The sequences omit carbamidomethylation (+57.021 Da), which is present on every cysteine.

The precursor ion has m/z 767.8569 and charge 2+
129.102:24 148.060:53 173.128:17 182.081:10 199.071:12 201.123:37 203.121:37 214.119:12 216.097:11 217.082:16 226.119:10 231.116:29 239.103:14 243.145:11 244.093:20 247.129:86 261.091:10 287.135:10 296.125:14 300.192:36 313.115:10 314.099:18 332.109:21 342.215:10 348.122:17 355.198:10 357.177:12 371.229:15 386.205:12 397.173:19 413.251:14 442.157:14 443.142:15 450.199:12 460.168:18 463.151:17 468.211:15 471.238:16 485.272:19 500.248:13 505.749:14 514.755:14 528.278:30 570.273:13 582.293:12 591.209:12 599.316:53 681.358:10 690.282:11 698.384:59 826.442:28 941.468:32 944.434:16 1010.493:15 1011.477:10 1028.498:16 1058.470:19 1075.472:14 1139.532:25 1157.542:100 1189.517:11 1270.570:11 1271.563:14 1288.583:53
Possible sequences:
- VNKADAVQDSEMVE (confidence 0.98)
PTMs: none; Formula: C62H103N17O26S; Precursor error: +0.8 ppm; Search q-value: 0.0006; From protein: Elongation factor Tu, mitochondrial (TUFM, P49411); Protein positions: 183-196; Neutral mass: 1533.699 Da; Cleavage: one end was not made by the enzyme
Assigned peaks:
mz,ion
148.060,y1
199.071,internal-SE-18
203.121,internal-MV-28
214.119,b2
216.097,internal-QD-28
217.082,internal-SE
231.116,internal-MV
243.145,internal-NK
244.093,internal-QD
247.129,y2
261.091,internal-EM
314.099,internal-DSE-18
332.109,internal-DSE
342.215,b3
348.122,internal-SEM
357.177,internal-ADAV
386.205,internal-KADA
413.251,b4
460.168,internal-QDSE
463.151,internal-DSEM
471.238,b9^2
505.749,b10-18^2
514.755,b10^2
528.278,b5
570.273,b11-18^2
582.293,b6-17
599.316,b6
681.358,b7-17
698.384,b7
826.442,b8
941.468,b9
1010.493,b10-18
1011.477,b10-17
1028.498,b10
1139.532,b11-18
1157.542,b11
1270.570,b12-18
1271.563,b12-17
1288.583,b12

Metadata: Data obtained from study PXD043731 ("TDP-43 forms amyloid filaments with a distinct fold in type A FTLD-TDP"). The sample comes from Homo sapiens. The study determines cryo-EM structures of assembled TDP-43 filaments from prefrontal cortex of individuals with type A FTLD-TDP. Mass spectrometry of the sarkosyl-insoluble, pronase-treated filament fraction was used to identify post-translational modifications of assembled TDP-43. The two runs are STAGE-tip fractions of chymotryptic digests; there is no control group. Protease: chymotrypsin. Measured on Orbitrap Eclipse (HCD).